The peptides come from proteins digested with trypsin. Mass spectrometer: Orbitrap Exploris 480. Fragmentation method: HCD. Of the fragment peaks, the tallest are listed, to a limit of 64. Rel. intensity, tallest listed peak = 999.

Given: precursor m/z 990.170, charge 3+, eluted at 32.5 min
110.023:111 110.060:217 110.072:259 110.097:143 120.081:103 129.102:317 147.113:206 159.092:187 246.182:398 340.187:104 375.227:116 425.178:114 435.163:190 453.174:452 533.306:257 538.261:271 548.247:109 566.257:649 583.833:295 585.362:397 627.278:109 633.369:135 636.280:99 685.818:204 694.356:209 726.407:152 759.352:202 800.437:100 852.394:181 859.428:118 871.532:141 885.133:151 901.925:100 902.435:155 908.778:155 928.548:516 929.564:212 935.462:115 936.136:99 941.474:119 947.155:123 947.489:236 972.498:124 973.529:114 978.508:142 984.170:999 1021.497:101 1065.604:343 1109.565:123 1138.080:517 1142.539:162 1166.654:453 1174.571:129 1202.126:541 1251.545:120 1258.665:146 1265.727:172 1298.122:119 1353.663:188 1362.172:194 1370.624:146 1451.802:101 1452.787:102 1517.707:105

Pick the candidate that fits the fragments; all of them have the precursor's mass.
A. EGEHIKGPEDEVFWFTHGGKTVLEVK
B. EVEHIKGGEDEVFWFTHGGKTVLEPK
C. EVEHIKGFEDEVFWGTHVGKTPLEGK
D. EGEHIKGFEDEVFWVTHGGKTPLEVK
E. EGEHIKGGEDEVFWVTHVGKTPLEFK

Best fit: D
Compare the matched b and y ions: 11 for A, 9 for B, 7 for C, 29 for D and 9 for E.

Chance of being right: 0.99
Fragment annotation: 110.072 -> Imm-H; 120.081 -> Imm-F; 129.102 -> y1-H2O; 147.113 -> y1; 159.092 -> Imm-W; 246.182 -> y2; 340.187 -> internal PLE; 375.227 -> y3; 425.178 -> a4; 435.163 -> b4-H2O; 453.174 -> b4; 533.306 -> y10++; 538.261 -> a5; 548.247 -> b5-H2O; 566.257 -> b5; 583.833 -> y11++; 585.362 -> y5; 627.278 -> b11-H2O++; 633.369 -> y12++; 636.280 -> b11++; 685.818 -> b12++; 694.356 -> b6; 726.407 -> y13++; 759.352 -> b13++; 852.394 -> b14++; 871.532 -> y8; 885.133 -> y23+++; 901.925 -> b15++; 902.435 -> b15++ iso1; 928.548 -> y9; 947.155 -> y25+++; 947.489 -> y25+++ iso1; 984.170 -> prec-H2O+++; 1065.604 -> y10; 1109.565 -> y19++; 1138.080 -> y20++; 1166.654 -> y11; 1202.126 -> y21++; 1258.665 -> y22++; 1265.727 -> y12; 1353.663 -> b24-NH3++; 1362.172 -> b24++; 1370.624 -> b12; 1451.802 -> y13; 1517.707 -> b13